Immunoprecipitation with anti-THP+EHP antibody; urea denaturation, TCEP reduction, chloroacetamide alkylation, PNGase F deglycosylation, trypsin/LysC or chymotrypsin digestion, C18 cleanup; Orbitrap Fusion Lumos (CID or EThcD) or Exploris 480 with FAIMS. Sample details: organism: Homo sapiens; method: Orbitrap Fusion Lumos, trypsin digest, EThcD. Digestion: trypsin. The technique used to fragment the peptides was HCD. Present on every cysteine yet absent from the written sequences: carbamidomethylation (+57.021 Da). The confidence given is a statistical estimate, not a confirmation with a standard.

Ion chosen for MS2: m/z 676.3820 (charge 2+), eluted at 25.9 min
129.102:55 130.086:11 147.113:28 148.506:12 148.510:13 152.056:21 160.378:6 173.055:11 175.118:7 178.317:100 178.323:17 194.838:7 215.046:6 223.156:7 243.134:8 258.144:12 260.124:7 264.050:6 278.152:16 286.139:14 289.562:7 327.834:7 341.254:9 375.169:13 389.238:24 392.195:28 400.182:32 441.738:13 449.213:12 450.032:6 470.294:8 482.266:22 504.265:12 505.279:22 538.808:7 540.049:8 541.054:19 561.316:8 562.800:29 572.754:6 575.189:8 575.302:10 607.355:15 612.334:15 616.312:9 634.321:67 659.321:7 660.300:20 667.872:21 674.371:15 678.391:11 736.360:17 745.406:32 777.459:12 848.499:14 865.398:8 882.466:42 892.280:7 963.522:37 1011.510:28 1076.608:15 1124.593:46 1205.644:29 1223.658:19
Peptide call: KVIEHAVADLEK (confident)
Modified residues: none; Monoisotopic mass: 1350.7507 Da; Error: -0.9 ppm; Matched intensity: 53%; Cleavages seen: 11 of 11; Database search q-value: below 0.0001; Order taken from the database: none
Peak annotations: {"129.10": "y1-18", "130.09": "y1-17", "147.11": "y1", "243.13": "internal IE", "258.14": "y2-18", "286.14": "internal VAD", "341.25": "b3", "389.24": "y3", "441.74": "y8^2", "470.29": "b4", "482.27": "b9^2", "504.27": "y4", "538.81": "b10^2", "562.80": "y10^2", "575.30": "y5", "607.36": "b5", "612.33": "y11^2", "667.87": "precursor-17^2", "674.37": "y6", "678.39": "b6", "745.41": "y7", "777.46": "b7", "848.50": "b8", "882.47": "y8", "963.52": "b9", "1011.51": "y9", "1076.61": "b10", "1124.59": "y10", "1205.64": "b11", "1223.66": "y11"}